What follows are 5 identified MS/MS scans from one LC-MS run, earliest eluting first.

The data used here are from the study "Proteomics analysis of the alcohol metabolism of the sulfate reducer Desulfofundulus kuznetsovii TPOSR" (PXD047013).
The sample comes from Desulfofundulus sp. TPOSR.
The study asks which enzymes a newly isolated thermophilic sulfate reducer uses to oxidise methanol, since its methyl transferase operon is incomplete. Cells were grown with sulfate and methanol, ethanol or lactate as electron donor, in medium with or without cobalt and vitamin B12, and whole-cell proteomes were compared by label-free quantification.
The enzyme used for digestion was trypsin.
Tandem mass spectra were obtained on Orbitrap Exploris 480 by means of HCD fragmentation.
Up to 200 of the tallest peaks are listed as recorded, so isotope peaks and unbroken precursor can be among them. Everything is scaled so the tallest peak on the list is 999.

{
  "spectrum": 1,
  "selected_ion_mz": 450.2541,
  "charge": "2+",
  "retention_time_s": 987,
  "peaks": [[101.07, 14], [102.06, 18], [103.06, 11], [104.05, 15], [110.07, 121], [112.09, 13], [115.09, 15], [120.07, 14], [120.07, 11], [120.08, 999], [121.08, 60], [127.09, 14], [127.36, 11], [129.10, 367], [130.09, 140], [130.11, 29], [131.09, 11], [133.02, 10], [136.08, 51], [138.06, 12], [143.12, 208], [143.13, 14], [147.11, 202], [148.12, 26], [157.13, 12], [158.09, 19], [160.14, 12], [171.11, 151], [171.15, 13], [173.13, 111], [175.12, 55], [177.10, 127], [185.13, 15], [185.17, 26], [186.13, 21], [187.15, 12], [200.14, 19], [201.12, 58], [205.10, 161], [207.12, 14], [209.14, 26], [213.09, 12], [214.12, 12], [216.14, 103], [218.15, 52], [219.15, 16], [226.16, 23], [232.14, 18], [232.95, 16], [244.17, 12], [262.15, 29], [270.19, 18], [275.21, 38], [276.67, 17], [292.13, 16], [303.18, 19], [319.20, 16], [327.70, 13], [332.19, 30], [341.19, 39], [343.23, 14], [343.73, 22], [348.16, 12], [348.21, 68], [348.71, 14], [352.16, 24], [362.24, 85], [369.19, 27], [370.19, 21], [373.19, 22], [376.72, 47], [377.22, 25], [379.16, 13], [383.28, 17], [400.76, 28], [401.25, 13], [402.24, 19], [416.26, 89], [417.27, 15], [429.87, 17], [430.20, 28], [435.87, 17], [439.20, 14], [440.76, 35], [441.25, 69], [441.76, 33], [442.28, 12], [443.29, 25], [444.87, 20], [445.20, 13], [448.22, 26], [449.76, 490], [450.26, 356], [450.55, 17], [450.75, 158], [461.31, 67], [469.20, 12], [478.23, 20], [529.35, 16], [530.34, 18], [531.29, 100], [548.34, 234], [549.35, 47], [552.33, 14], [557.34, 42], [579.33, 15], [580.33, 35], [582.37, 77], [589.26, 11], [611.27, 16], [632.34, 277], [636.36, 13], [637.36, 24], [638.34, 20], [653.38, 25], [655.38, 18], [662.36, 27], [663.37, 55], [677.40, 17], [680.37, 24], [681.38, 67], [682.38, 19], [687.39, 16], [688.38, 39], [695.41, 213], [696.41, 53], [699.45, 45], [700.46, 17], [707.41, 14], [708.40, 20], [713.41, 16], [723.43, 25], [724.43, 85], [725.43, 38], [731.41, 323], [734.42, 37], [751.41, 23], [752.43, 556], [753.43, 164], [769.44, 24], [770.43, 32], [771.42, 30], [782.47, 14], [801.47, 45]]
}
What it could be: {"FGFSVSKK": "99%"}
Mods: none
Calculated mass: 898.4913 Da
Precursor error: +2.7 ppm
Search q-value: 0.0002
Order not fixed by the main ion series: none
Ion assignments: 120.08 (imm F); 121.08 (imm F M+1); 129.10 (y1-18); 130.09 (y1-17); 130.11 (y1-18 M+1); 131.09 (y1-17 M+1); 147.11 (y1); 148.12 (y1 M+1); 177.10 (a2); 205.10 (b2); 216.14 (int SK); 275.21 (y2); 292.13 (int GFS); 348.21 (y6^2+); 352.16 (b3); 362.24 (y3); 376.72 (y7^2+); 377.22 (y7^2+ M+1); 402.24 (int SVSK); 439.20 (b4); 441.25 (p-18^2+); 441.76 (p-18^2+ M+1); 461.31 (y4); 548.34 (y5); 549.35 (y5 M+1); 677.40 (y6-18); 695.41 (y6); 696.41 (y6 M+1); 734.42 (y7-18); 752.43 (y7); 753.43 (y7 M+1)

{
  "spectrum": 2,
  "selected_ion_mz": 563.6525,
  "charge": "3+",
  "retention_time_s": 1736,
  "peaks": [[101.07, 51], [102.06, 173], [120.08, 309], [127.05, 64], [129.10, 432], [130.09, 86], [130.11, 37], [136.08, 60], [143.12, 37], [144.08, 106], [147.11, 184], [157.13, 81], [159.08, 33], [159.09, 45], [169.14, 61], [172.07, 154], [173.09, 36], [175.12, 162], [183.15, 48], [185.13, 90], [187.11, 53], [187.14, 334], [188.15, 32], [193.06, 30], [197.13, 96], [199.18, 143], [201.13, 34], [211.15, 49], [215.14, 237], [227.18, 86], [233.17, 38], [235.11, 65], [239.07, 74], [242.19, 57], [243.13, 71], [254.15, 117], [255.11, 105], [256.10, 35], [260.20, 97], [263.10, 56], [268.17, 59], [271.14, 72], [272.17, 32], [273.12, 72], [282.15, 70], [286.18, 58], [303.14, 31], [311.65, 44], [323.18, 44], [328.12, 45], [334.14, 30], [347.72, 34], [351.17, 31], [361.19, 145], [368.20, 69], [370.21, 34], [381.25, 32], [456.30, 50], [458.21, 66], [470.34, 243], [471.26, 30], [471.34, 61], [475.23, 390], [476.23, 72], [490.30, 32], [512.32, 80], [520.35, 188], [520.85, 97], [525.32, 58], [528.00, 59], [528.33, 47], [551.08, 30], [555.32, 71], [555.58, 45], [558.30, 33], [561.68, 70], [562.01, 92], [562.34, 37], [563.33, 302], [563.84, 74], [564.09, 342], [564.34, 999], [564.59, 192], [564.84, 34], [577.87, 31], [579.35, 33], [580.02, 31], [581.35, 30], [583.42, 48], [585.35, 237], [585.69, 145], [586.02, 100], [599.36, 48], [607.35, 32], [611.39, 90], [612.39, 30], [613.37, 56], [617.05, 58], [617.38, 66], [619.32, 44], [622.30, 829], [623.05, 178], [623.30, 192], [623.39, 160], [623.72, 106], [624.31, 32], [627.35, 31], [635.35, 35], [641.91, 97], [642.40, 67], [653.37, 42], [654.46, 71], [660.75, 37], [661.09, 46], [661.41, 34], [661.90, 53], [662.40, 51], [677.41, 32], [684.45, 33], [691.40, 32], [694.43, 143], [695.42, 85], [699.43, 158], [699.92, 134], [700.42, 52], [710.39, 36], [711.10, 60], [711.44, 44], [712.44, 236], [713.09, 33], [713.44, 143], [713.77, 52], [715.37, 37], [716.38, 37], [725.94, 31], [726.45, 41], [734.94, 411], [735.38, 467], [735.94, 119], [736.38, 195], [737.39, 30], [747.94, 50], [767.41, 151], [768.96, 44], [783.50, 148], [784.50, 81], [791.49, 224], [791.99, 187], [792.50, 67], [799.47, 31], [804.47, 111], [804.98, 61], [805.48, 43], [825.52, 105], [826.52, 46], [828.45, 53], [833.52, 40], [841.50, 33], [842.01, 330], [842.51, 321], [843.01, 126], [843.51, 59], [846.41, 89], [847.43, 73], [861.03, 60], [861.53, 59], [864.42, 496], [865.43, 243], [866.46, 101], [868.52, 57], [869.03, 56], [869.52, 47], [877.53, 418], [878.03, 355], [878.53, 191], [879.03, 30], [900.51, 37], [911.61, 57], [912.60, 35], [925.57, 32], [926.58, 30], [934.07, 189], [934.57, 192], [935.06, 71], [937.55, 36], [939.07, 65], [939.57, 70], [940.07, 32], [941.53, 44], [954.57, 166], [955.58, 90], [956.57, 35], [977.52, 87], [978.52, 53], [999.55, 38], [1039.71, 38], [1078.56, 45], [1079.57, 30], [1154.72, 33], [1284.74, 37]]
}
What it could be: {"IKNGVVTIEIFNGER": "99%"}
Mods: none
Calculated mass: 1687.9257 Da
Precursor error: +5.9 ppm
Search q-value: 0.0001
Order not fixed by the main ion series: I1-K2, N3-V5, G13-E14
Ion assignments: 102.06 (imm E); 120.08 (imm F); 175.12 (y1); 242.19 (b2); 271.14 (int NGV); 303.14 (y5-17^2+); 311.65 (y5^2+); 347.72 (b7-18^2+); 361.19 (y3); 368.20 (y6^2+); 370.21 (int NGVV); 458.21 (y4-17); 475.23 (y4); 476.23 (y4 M+1); 512.32 (b5); 525.32 (b10-18^2+); 599.36 (b11-17^2+); 611.39 (b6); 612.39 (b6 M+1); 622.30 (y5); 623.30 (y5 M+1); 684.45 (a7); 694.43 (b7-18); 695.42 (b7-17); 712.44 (b7); 713.44 (b7 M+1); 715.37 (y13-18^2+); 735.38 (y6); 736.38 (y6 M+1); 737.39 (y6 M+2); 825.52 (b8); 826.52 (b8 M+1); 846.41 (y7-18); 864.42 (y7); 865.43 (y7 M+1); 926.58 (a9); 937.55 (b9-17); 954.57 (b9); 955.58 (b9 M+1); 977.52 (y8); 978.52 (y8 M+1); 1078.56 (y9); 1079.57 (y9 M+1)

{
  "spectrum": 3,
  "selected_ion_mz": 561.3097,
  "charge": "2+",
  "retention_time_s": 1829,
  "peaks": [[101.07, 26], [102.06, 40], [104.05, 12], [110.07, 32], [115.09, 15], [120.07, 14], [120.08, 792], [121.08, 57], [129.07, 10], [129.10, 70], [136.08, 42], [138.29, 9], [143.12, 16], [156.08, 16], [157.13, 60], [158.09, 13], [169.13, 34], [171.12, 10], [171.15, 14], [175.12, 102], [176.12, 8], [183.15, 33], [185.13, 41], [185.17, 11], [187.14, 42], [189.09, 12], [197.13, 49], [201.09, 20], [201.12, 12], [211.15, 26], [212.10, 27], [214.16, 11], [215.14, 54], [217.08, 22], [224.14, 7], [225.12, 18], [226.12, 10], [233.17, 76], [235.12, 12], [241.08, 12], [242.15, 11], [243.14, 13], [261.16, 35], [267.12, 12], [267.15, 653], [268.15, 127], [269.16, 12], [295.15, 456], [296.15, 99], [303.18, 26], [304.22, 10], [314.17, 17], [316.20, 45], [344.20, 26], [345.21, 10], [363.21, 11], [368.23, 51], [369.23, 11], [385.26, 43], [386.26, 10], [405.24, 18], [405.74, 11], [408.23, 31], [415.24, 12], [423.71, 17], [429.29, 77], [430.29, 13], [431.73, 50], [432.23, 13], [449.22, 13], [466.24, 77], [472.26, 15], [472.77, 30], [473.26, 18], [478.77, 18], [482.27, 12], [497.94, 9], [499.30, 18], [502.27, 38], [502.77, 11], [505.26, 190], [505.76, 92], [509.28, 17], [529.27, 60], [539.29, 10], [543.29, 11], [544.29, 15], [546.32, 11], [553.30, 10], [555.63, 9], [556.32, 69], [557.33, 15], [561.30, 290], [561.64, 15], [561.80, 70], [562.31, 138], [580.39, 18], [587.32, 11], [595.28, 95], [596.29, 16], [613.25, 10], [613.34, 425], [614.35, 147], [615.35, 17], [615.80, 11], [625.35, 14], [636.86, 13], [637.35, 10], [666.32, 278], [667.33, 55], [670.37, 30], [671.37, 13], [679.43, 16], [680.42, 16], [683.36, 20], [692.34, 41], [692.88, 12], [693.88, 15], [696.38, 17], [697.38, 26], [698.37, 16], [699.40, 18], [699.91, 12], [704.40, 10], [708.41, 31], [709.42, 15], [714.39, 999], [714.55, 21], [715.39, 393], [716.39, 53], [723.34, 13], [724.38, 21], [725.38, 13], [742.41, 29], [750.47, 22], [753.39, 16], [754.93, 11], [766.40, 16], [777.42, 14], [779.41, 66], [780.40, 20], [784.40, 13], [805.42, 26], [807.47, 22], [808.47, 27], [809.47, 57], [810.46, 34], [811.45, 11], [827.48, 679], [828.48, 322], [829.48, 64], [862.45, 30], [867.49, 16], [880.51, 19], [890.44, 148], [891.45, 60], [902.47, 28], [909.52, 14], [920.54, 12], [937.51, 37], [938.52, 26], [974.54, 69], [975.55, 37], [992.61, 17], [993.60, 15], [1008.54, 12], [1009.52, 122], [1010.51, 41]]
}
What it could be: {"FFITGGNPLR": "99%"}
Mods: none
Calculated mass: 1120.6029 Da
Precursor error: +1.7 ppm
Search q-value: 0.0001
Order not fixed by the main ion series: P8-L9
Ion assignments: 120.08 (imm F); 121.08 (imm F M+1); 158.09 (y1-17); 175.12 (y1); 176.12 (y1 M+1); 183.15 (int PL-28); 187.14 (int IT-28); 197.13 (int IT-18); 211.15 (int PL); 212.10 (int NP); 215.14 (int IT); 233.17 (int FI-28); 261.16 (int FI); 267.15 (a2); 268.15 (a2 M+1); 269.16 (a2 M+2); 295.15 (b2); 296.15 (b2 M+1); 368.23 (y3-17); 369.23 (y3-17 M+1); 385.26 (y3); 386.26 (y3 M+1); 405.24 (y8-18^2+); 405.74 (y8-18^2+ M+1); 408.23 (b3); 478.77 (y9-18^2+); 482.27 (y4-17); 499.30 (y4); 509.28 (b4); 539.29 (y5-17); 556.32 (y5); 557.33 (y5 M+1); 613.34 (y6); 614.35 (y6 M+1); 615.35 (y6 M+2); 696.38 (y7-18); 714.39 (y7); 715.39 (y7 M+1); 716.39 (y7 M+2); 809.47 (y8-18); 827.48 (y8); 828.48 (y8 M+1); 829.48 (y8 M+2); 974.54 (y9); 975.55 (y9 M+1)

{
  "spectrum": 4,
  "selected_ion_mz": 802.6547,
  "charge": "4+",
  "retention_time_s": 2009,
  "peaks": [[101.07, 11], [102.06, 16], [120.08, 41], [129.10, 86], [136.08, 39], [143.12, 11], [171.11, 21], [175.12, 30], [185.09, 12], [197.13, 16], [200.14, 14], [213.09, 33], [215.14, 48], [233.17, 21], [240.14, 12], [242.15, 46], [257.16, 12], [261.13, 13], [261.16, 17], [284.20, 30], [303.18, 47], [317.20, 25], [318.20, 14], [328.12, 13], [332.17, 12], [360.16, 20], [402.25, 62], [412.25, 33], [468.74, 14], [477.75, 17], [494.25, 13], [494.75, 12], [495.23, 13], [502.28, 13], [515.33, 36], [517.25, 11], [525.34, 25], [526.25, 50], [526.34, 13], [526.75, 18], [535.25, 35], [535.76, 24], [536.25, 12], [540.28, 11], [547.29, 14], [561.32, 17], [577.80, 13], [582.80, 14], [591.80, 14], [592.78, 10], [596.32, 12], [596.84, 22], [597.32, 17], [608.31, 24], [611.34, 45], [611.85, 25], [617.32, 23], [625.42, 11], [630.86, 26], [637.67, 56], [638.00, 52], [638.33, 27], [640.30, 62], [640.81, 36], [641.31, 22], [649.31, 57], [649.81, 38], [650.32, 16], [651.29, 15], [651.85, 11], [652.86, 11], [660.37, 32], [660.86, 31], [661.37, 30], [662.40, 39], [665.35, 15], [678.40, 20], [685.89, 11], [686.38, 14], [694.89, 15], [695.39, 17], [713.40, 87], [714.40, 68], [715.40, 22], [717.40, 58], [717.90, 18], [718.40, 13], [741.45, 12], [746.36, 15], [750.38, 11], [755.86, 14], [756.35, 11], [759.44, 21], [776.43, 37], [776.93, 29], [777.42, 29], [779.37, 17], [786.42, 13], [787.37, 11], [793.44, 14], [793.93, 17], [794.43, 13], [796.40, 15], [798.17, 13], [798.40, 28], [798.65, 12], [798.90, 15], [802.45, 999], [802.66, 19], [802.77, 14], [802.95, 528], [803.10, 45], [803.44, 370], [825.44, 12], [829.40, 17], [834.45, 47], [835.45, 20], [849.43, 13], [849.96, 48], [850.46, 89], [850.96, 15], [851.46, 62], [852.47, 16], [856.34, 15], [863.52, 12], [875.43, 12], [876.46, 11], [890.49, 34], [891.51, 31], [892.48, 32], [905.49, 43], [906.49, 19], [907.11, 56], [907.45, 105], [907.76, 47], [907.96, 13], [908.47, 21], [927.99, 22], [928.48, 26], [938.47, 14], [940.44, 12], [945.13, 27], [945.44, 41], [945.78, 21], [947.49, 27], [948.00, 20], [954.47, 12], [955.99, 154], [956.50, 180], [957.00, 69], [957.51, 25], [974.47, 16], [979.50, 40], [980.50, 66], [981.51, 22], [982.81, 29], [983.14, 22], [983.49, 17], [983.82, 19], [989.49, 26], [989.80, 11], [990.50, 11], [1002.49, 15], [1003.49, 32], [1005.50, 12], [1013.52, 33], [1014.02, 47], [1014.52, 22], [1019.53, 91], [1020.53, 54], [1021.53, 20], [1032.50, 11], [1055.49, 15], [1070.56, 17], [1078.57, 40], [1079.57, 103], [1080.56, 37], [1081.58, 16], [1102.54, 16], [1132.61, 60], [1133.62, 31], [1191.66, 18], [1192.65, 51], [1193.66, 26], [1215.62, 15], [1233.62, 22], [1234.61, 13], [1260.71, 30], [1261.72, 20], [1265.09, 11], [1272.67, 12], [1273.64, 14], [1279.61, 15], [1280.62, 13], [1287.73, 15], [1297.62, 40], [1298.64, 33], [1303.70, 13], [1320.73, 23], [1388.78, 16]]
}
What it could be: {"ELAKHVM[Oxidation]EDLDPDFYQKINAGDFIVAGR": "99%"}
Mods: oxidation on M7
Calculated mass: 3206.5706 Da
Precursor error: +5.9 ppm
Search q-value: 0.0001
Order not fixed by the main ion series: E1-V6, P12-D13, G21-D22, A26-G27
Ion assignments: 101.07 (imm Q); 102.06 (a1); 120.08 (imm F); 136.08 (imm Y); 143.12 (int VA-28); 171.11 (int VA); 175.12 (y1); 185.09 (int DP-28); 200.14 (int AK); 213.09 (int DP); 215.14 (a2); 233.17 (int FI-28); 257.16 (int QK); 261.16 (int FI); 284.20 (int IVA); 303.18 (y3); 328.12 (int DPD); 360.16 (int PDF); 402.25 (y4); 468.74 (b8-18^2+); 477.75 (b8^2+); 515.33 (y5); 526.25 (b9-18^2+); 526.75 (b9-18^2+ M+1); 535.25 (b9^2+); 535.76 (b9^2+ M+1); 561.32 (b5-18); 582.80 (b10-18^2+); 591.80 (b10^2+); 630.86 (y12^2+); 637.67 (y17^3+); 638.00 (y17^3+ M+1); 638.33 (y17^3+ M+2); 640.30 (b11-18^2+); 649.31 (b11^2+); 649.81 (b11^2+ M+1); 650.32 (b11^2+ M+2); 662.40 (y6); 678.40 (b6); 685.89 (y13-18^2+); 686.38 (y13-17^2+); 694.89 (y13^2+); 746.36 (b13-18^2+); 759.44 (y7-18); 776.43 (y14^2+); 776.93 (y14^2+ M+1); 798.17 (p-18^4+); 798.40 (p-17^4+); 798.65 (p-17^4+ M+1); 798.90 (p-17^4+ M+2); 802.66 (p^4+); 825.44 (b7); 834.45 (y8); 835.45 (y8 M+1); 849.96 (y15^2+); 850.46 (y15^2+ M+1); 850.96 (y15^2+ M+2); 890.49 (b8-64); 905.49 (y9); 906.49 (y9 M+1); 947.49 (y17-17^2+); 948.00 (y17-17^2+ M+1); 954.47 (b8); 955.99 (y17^2+); 956.50 (y17^2+ M+1); 957.00 (y17^2+ M+2); 957.51 (y17^2+ M+3); 1002.49 (y10-17); 1013.52 (y18^2+); 1014.02 (y18^2+ M+1); 1014.52 (y18^2+ M+2); 1019.53 (y10); 1020.53 (y10 M+1); 1021.53 (y10 M+2); 1132.61 (y11); 1133.62 (y11 M+1); 1233.62 (b11-64); 1234.61 (b11-64 M+1); 1260.71 (y12); 1261.72 (y12 M+1); 1265.09 (b22-17^2+); 1279.61 (b11-18); 1280.62 (b11-18 M+1); 1297.62 (b11); 1388.78 (y13)

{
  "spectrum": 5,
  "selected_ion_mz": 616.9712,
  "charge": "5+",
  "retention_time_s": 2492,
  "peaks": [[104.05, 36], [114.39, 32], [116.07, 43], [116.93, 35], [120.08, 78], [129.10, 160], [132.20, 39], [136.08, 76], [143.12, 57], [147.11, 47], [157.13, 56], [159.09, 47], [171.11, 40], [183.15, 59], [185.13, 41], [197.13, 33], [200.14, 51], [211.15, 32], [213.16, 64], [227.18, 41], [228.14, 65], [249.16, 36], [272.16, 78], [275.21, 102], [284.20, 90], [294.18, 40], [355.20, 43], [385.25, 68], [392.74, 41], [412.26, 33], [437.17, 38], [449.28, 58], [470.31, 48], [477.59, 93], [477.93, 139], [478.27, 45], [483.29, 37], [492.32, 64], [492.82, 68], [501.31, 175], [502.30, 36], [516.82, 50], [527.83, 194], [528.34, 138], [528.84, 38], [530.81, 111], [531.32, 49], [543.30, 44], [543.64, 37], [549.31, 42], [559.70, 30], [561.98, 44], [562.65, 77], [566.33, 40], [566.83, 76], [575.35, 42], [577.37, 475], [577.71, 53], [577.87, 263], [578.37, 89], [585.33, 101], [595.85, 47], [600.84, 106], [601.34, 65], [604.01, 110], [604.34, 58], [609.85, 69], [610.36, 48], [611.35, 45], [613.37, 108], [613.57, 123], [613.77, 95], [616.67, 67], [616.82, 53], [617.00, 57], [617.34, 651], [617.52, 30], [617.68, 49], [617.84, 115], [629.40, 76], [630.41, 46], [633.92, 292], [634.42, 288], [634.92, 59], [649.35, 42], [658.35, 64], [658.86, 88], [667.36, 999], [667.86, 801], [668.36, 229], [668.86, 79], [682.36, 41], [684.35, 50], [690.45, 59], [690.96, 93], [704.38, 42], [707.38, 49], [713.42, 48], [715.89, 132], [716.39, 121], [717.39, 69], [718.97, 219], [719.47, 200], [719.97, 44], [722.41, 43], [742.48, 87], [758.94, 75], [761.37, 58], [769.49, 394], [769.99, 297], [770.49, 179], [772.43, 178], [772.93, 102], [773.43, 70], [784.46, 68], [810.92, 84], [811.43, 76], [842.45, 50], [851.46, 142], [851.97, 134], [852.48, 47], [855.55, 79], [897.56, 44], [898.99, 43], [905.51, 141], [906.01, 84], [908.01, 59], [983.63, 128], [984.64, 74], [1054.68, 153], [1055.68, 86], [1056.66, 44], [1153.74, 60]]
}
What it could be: {"RSLLDKALYASDPLTGLIVAGALIKPEKK": "99%"}
Mods: none
Calculated mass: 3079.8009 Da
Precursor error: +6.1 ppm
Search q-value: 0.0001
Order not fixed by the main ion series: R1-L4, K6-A7, G21-L23, P26-E27
Ion assignments: 129.10 (y1-18); 136.08 (imm Y); 143.12 (int GL-28); 147.11 (y1); 157.13 (int AL-28); 171.11 (int GL); 183.15 (int PL-28); 185.13 (int AL); 200.14 (int KA); 211.15 (int PL); 213.16 (int IV); 227.18 (int LL); 228.14 (int VAG); 272.16 (int LTG); 275.21 (y2); 284.20 (int GLI); 355.20 (int KPE); 385.25 (y11^3+); 392.74 (b7^2+); 437.17 (int YASD); 449.28 (b8^2+); 470.31 (b4); 477.59 (b13^3+); 477.93 (b13^3+ M+1); 478.27 (b13^3+ M+2); 483.29 (y4-18); 492.32 (y9^2+); 492.82 (y9^2+ M+1); 501.31 (y4); 502.30 (y4 M+1); 527.83 (y10^2+); 528.34 (y10^2+ M+1); 528.84 (y10^2+ M+2); 530.81 (b9^2+); 531.32 (b9^2+ M+1); 566.33 (b10^2+); 577.37 (y11^2+); 577.87 (y11^2+ M+1); 578.37 (y11^2+ M+2); 585.33 (b5); 600.84 (b11-18^2+); 601.34 (b11-18^2+ M+1); 609.85 (b11^2+); 613.37 (p-18^5+); 613.57 (p-17^5+); 613.77 (p-17^5+ M+1); 629.40 (y5); 630.41 (y5 M+1); 633.92 (y12^2+); 634.42 (y12^2+ M+1); 634.92 (y12^2+ M+2); 658.35 (b12-18^2+); 658.86 (b12-17^2+); 667.36 (b12^2+); 667.86 (b12^2+ M+1); 668.36 (b12^2+ M+2); 668.86 (b12^2+ M+3); 690.45 (y13^2+); 690.96 (y13^2+ M+1); 707.38 (b13-17^2+); 715.89 (b13^2+); 716.39 (b13^2+ M+1); 718.97 (y14^2+); 719.47 (y14^2+ M+1); 719.97 (y14^2+ M+2); 742.48 (y6); 769.49 (y15^2+); 769.99 (y15^2+ M+1); 770.49 (y15^2+ M+2); 772.43 (b14^2+); 772.93 (b14^2+ M+1); 773.43 (b14^2+ M+2); 784.46 (b7); 842.45 (b16-18^2+); 851.46 (b16^2+); 851.97 (b16^2+ M+1); 897.56 (b8); 898.99 (b17-18^2+); 908.01 (b17^2+); 983.63 (y9); 984.64 (y9 M+1); 1054.68 (y10); 1055.68 (y10 M+1); 1153.74 (y11)